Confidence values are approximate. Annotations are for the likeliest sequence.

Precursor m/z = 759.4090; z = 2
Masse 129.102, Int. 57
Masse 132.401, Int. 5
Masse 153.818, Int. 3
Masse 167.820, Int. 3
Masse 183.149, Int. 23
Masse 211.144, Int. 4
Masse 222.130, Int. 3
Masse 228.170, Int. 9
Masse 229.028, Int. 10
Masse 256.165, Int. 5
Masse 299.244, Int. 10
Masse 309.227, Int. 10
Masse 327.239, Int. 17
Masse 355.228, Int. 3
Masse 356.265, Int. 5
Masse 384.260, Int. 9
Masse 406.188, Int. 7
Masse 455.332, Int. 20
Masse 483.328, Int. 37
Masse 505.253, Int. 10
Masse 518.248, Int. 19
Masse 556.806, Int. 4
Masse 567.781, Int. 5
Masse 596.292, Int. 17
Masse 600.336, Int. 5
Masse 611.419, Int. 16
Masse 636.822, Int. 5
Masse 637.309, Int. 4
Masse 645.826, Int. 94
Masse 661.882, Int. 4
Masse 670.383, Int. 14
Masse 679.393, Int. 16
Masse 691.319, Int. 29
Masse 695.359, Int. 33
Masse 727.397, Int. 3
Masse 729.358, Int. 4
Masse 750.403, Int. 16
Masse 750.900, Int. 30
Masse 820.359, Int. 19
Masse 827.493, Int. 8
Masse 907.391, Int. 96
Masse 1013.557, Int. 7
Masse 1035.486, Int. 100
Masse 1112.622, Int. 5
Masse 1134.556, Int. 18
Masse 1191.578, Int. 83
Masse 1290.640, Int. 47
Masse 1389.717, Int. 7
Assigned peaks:
1035.486 → y9
907.391 → y8
645.826 → y12^2
1191.578 → y11
1290.640 → y12
483.328 → b5
695.359 → y13^2
750.900 → parent-17^2
691.319 → y6
455.332 → a5
820.359 → y7
518.248 → y9^2
1134.556 → y10
596.292 → y11^2
327.239 → b3
611.419 → b6
750.403 → parent-18^2
670.383 → b13^2
299.244 → a3
309.227 → b3-18
505.253 → y4
384.260 → b4
228.170 → b2
827.493 → b8
1389.717 → y13
406.188 → y3
1013.557 → b10
256.165 → VVG internal
1112.622 → b11
636.822 → y12-18^2
356.265 → a4
567.781 → y10^2
211.144 → b2-17
637.309 → y12-17^2
Top hit: KVVGVKSEGEVARC(cam) - firm, 99%
Modified residues: carbamidomethylation on C14; Molecular formula: C63H112N20O21S; Mass error: +0.2 ppm; Backbone bonds with an ion: 11 of 13; Source protein: Rab GDP dissociation inhibitor alpha (GDI1, P31150); Location: 264-277; Protein's organism: Homo sapiens; Measured neutral mass: 1516.803 Da; Order not shown by the fragments: G9-E10, A12-R13

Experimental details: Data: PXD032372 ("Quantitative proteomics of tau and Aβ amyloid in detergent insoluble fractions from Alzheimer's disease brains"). The sample derives from Homo sapiens. Recorded for this sample: material: frontal cortex; clinical group: Alzheimer's disease. The digestion used Lys-N. Spectra were acquired by HCD fragmentation; the instrument was Orbitrap Eclipse.